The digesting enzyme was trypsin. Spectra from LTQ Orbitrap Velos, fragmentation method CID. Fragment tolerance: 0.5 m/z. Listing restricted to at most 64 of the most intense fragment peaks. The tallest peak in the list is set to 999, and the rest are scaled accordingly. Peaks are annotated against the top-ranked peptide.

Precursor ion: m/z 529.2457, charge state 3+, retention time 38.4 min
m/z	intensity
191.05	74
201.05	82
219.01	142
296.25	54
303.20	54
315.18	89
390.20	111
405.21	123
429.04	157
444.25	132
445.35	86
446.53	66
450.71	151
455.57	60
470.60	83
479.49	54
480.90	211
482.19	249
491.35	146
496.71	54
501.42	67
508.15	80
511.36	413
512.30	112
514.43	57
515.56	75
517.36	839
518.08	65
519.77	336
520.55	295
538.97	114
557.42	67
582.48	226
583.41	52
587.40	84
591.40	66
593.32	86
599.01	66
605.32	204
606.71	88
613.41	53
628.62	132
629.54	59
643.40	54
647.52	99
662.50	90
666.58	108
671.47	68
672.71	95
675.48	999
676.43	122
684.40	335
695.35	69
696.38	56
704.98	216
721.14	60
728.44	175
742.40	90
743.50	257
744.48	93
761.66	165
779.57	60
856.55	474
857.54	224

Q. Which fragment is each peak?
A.
390.20	y3 +NTR
605.32	y5 +NT
303.20	y5²⁺
591.40	y11²⁺
684.40	y12²⁺ +W
219.01	b2 +AF
593.32	b5 +WST
599.01	b11²⁺
587.40	y5-H2O
675.48	y12-H2O²⁺
201.05	b2-H2O
191.05	a2
405.21	b3 or b7²⁺
491.35	y4 or b9²⁺

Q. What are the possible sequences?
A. {"AFWSTTDTANTNTR": "almost certain, 99%"}

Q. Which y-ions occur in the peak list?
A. y3, y5, y11 and y12.

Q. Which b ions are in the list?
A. b2, b5 and b11.